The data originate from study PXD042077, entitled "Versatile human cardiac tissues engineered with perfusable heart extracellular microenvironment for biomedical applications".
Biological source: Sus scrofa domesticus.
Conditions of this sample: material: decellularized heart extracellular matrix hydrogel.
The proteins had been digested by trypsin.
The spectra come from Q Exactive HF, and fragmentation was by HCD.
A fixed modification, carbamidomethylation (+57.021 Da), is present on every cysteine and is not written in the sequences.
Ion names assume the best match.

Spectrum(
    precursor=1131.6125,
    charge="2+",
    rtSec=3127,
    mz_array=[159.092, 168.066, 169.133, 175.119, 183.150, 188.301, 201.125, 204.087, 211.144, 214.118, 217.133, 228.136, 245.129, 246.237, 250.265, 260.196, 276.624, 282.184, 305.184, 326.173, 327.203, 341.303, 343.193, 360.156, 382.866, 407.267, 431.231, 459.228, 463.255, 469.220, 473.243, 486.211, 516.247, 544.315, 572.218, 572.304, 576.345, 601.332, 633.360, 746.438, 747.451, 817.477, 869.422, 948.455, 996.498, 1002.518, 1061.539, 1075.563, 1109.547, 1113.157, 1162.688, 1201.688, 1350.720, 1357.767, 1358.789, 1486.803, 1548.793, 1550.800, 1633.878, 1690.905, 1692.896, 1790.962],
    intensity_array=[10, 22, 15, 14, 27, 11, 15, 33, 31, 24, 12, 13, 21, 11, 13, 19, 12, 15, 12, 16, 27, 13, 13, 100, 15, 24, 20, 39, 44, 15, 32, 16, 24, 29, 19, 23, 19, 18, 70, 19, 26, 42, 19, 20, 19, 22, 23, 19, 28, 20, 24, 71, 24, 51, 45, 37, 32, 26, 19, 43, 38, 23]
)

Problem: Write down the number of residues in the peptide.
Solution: Residue count: 23.

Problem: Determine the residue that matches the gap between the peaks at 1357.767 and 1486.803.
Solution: Taking the difference yields 129.036, in agreement with glutamate (E), residue mass 129.043.

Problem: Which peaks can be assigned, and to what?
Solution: 183.15 [a2]; 201.13 [y2-NH3]; 211.14 [b2]; 214.12 [internal-GVG]; 305.18 [y3]; 360.16 [internal-PFD]; 459.23 [internal-PFDV]; 463.26 [y5]; 473.24 [b4]; 516.25 [internal-PFDVG]; 544.32 [a5]; 572.30 [b5]; 576.35 [y6]; 601.33 [y13++]; 633.36 [y7]; 746.44 [y8]; 817.48 [y9]; 1061.54 [b10]; 1201.69 [y13]; 1357.77 [y15]; 1486.80 [y16]; 1633.88 [y17]; 1690.91 [y18]

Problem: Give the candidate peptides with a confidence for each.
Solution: IPFDVGFEGVGEVVALGLSASAK
Chance of being right: 99%

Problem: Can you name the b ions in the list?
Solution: b2, b4, b5 and b10.

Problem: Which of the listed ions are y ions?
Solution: y3, y5, y6, y7, y8, y9, y13, y15, y16, y17 and y18.